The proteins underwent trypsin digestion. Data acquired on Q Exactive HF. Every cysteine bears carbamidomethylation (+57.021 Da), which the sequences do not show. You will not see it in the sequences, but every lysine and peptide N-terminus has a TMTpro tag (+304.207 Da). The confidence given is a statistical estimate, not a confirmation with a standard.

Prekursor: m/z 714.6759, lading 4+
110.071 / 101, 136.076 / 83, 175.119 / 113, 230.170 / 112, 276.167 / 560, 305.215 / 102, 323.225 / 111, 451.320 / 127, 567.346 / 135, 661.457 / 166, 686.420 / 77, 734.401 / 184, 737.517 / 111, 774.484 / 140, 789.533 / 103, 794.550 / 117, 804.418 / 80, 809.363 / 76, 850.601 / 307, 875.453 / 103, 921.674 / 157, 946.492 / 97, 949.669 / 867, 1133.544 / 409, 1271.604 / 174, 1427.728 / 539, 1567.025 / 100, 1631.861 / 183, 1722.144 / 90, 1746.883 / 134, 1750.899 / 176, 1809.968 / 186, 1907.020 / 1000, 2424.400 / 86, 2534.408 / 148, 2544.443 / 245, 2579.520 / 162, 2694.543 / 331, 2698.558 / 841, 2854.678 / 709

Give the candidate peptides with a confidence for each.
KLVPPFKPQVTSETDTR
Reliability: 99%

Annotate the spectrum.
- y14, 1907.020
- b3, 949.669
- y2, 276.167
- y10, 1133.544
- b2, 850.601
- y13, 1809.968
- a3, 921.674
- int. PPFK, 774.484
- y1, 175.119
- b1, 737.517
- whole tag, 305.215
- y7, 809.363